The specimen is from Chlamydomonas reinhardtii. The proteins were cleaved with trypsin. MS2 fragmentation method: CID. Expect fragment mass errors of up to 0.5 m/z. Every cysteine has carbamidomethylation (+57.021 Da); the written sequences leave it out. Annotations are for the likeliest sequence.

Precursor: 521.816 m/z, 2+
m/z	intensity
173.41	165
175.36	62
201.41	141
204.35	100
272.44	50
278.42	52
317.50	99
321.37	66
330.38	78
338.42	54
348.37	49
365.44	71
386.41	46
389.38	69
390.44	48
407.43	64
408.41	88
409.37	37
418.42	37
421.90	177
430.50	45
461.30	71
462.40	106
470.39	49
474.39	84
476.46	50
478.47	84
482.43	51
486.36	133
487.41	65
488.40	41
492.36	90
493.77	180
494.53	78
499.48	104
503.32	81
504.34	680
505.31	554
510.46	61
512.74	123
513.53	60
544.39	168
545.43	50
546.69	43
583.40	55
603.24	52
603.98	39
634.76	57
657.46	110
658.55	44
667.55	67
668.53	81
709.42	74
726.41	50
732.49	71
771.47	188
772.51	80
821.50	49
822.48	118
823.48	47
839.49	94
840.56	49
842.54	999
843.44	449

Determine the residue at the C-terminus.
Lysine, K.

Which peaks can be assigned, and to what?
204.35 y2+ +GK; 317.50 y3+ +I; 430.50 y4+ +I; 544.39 y5+ +N; 657.46 y6+ +L; 771.47 y7+ +N; 842.54 y8+ +A; 421.90 y8++; 478.47 y9++ +I; 201.41 b2+ +SI; 499.48 b5+ +ANL; 726.41 b7+ +NI; 839.49 b8+ +I; 482.43 b5-NH3+; 709.42 b7-NH3+; 821.50 b8-H2O+; 822.48 b8-NH3+; 512.74 prec-H2O++; 545.43 y5+ 13C; 658.55 y6+ 13C; 772.51 y7+ 13C; 823.48 b8-NH3+ 13C; 840.56 b8+ 13C; 843.44 y8+ 13C

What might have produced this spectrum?
SIANLNIIGK
Confidence: 0.99
Runners-up: none